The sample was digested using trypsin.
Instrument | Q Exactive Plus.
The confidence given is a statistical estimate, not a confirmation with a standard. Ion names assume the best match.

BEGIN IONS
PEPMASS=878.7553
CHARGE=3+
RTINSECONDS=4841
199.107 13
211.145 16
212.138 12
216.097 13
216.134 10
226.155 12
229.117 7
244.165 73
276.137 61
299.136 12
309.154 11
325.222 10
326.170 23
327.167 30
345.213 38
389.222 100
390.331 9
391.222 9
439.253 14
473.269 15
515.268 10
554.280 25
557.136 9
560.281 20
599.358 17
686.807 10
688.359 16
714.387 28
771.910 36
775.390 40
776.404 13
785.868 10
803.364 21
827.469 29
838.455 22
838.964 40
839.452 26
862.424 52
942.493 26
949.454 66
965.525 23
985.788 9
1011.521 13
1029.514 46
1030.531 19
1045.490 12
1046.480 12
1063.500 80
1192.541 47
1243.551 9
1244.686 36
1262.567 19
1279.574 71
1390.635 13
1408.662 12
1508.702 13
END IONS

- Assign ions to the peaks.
  PT internal = 199.107, LP internal = 211.145, b2-CH4SO = 212.138, QS internal = 216.097, y2-H2O = 226.155, LD internal = 229.117, y2 = 244.165, b2 = 276.137, PTQ-H2O internal = 309.154, b3-CH4SO = 325.222, PLD internal = 326.170, PTQ internal = 327.167, y3 = 345.213, b3 = 389.222, LPLD internal = 439.253, y4 = 473.269, b9^2 = 515.268, PLDID internal = 554.280, b5 = 599.358, y6 = 688.359, b6 = 714.387, y7 = 775.390, y15^2 = 803.364, b7 = 827.469, y8 = 862.424, b8 = 942.493, y9 = 949.454, b9-CH4SO = 965.525, b9-H2O = 1011.521, b9 = 1029.514, y10-H2O = 1045.490, y10-NH3 = 1046.480, y10 = 1063.500, y11 = 1192.541, y12 = 1279.574

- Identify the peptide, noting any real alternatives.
  M[Oxidation]KLPLDIDSPTQSENSSSSQQTPK, probability 99%

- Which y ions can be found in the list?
  y2, y3, y4, y6, y7, y8, y9, y10, y11, y12 and y15.

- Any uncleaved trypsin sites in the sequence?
  1: after K2.

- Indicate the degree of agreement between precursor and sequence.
  Calc. m/z 878.7570, error -1.9 ppm.